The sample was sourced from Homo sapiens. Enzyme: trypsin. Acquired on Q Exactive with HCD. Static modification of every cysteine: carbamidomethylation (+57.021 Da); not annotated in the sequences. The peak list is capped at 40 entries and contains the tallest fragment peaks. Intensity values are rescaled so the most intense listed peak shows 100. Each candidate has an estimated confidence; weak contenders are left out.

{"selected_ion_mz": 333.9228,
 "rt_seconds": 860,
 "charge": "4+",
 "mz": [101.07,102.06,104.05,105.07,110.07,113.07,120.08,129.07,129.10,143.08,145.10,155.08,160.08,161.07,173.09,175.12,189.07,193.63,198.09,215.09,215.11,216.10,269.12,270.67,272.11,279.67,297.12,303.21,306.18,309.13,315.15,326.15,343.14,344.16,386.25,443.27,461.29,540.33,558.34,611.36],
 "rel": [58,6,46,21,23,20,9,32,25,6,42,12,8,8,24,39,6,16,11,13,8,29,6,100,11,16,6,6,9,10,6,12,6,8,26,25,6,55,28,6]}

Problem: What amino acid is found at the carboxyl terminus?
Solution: R, arginine.

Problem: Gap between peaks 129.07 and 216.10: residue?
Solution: For a gap of 87.03, the match is serine (S), with residue mass 87.03.

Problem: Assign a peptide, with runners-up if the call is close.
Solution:
#1 GASQAGMTAPGTKR, probability 0.99

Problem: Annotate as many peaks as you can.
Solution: a2+ at 101.07; imm. M at 104.05; b2+ at 129.07; internal TA-CO at 145.10; internal PG at 155.08; internal GM-CO at 161.07; internal TA at 173.09; y1+ at 175.12; internal GM at 189.07; y3-H2O++ at 193.63; b3-H2O+ at 198.09; b3+ at 216.10; y5-H2O++ at 270.67; y5++ at 279.67; y2+ at 303.21; y6-H2O++ at 306.18; b4-H2O+ at 326.15; b4+ at 344.16; y3-H2O+ at 386.25; y4-H2O+ at 443.27; y4+ at 461.29; y5-H2O+ at 540.33; y5+ at 558.34; y6-H2O+ at 611.36

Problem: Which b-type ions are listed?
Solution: b2, b3 and b4.